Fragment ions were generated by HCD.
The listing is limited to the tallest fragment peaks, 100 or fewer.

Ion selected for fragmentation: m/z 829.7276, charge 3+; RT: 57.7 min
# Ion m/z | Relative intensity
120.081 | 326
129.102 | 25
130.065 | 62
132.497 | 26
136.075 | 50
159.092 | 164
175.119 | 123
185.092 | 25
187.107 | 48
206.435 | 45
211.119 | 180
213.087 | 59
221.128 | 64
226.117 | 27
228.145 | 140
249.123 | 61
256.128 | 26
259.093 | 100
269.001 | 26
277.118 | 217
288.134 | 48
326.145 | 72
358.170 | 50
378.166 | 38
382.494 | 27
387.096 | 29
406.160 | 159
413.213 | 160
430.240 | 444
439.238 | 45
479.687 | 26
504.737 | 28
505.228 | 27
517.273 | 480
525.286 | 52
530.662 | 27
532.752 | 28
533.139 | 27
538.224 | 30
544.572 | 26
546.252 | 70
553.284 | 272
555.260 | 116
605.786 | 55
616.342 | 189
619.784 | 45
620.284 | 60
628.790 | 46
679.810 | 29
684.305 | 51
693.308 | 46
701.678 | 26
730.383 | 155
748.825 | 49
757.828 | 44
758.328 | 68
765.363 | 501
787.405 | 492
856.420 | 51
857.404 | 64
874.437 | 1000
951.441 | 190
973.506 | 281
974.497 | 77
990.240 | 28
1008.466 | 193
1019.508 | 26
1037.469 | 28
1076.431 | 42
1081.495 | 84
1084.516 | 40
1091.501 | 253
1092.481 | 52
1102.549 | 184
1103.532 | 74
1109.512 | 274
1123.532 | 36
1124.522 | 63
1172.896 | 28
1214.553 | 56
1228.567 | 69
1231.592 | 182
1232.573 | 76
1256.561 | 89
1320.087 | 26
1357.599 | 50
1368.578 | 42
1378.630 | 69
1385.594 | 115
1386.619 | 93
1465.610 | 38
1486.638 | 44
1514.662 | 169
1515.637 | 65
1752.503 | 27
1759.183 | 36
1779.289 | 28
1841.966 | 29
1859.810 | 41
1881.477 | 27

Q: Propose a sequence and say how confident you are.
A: ARPNNPDWGTFEEVSGNVSPGTR 99%

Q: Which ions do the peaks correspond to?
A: 120.08 -> F immonium | 159.09 -> W immonium | 175.12 -> y1+ | 185.09 -> SP internal | 187.11 -> VS internal | 211.12 -> b2-NH3+ | 213.09 -> PD internal | 221.13 -> TF-CO internal | 228.15 -> b2+ | 249.12 -> TF internal | 256.13 -> PGT internal | 259.09 -> EE internal | 277.12 -> FE internal | 326.15 -> PNN internal | 358.17 -> VSGN internal | 378.17 -> TFE internal | 406.16 -> FEE internal | 413.21 -> y4-NH3+ | 430.24 -> y4+ | 439.24 -> b4+ | 504.74 -> b9++ | 505.23 -> FEEV internal | 517.27 -> y5+ | 525.29 -> a5+ | 538.22 -> PNNPD internal | 546.25 -> b10-H2O++ | 553.28 -> b5+ | 555.26 -> b10++ | 616.34 -> y6+ | 619.78 -> b11-H2O++ | 620.28 -> b11-NH3++ | 628.79 -> b11++ | 684.31 -> b12-H2O++ | 693.31 -> b12++ | 730.38 -> y7+ | 748.83 -> b13-H2O++ | 765.36 -> b7+ | 787.41 -> y8+ | 856.42 -> y9-H2O+ | 857.40 -> y9-NH3+ | 874.44 -> y9+ | 951.44 -> b8+ | 973.51 -> y10+ | 1008.47 -> b9+ | 1091.50 -> b10-H2O+ | 1092.48 -> b10-NH3+ | 1102.55 -> y11+ | 1109.51 -> b10+ | 1214.55 -> y12-NH3+ | 1231.59 -> y12+ | 1514.66 -> b13+